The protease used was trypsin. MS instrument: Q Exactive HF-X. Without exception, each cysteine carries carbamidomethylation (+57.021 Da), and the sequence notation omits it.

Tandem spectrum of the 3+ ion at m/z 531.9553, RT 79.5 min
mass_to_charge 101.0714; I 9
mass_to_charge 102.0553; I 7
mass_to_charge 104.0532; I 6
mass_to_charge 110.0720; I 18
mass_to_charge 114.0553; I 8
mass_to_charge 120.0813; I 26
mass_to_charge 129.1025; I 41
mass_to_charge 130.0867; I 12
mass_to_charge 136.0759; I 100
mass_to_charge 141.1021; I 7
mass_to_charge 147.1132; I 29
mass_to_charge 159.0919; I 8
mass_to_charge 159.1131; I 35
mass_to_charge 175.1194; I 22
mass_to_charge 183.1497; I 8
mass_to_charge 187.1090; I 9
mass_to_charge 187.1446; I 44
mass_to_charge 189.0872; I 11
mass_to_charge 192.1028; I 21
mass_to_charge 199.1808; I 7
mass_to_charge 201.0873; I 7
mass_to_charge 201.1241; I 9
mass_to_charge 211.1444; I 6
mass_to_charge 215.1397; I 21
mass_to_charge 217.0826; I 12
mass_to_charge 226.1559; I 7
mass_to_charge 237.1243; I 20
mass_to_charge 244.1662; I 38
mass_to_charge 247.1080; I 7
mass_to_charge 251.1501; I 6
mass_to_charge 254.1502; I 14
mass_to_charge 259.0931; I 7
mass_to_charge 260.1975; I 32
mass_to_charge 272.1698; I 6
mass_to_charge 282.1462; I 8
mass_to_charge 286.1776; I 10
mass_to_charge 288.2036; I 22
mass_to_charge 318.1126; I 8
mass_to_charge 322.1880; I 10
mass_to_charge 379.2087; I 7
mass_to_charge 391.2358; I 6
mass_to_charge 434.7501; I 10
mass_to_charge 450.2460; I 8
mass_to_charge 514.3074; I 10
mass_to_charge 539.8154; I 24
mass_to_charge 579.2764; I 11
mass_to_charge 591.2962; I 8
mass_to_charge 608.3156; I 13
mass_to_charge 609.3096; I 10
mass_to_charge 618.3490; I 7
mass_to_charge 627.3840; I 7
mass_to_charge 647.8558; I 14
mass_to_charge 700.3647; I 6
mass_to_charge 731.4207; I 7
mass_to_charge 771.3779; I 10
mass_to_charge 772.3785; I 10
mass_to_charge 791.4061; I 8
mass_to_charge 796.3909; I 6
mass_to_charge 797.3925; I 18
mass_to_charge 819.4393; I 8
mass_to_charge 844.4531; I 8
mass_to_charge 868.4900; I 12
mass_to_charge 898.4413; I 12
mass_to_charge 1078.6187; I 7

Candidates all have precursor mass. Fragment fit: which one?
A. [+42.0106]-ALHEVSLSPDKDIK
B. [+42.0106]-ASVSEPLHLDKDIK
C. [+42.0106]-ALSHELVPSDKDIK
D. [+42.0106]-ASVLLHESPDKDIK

The answer is B. Matched b and y ions stand at 4 for A, 10 for B, 4 for C and 6 for D.

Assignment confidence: 0.99
Annotation:
129.1025	y1-H2O
260.1975	y2
147.1132	y1
539.8154	y9++
110.0720	imm(H)
647.8558	y11++
130.0867	y1-NH3
868.4900	y7
434.7501	y7++
114.0553	b1
282.1462	b3-H2O
201.0873	b2
1078.6187	y9
102.0553	imm(E)
618.3490	y5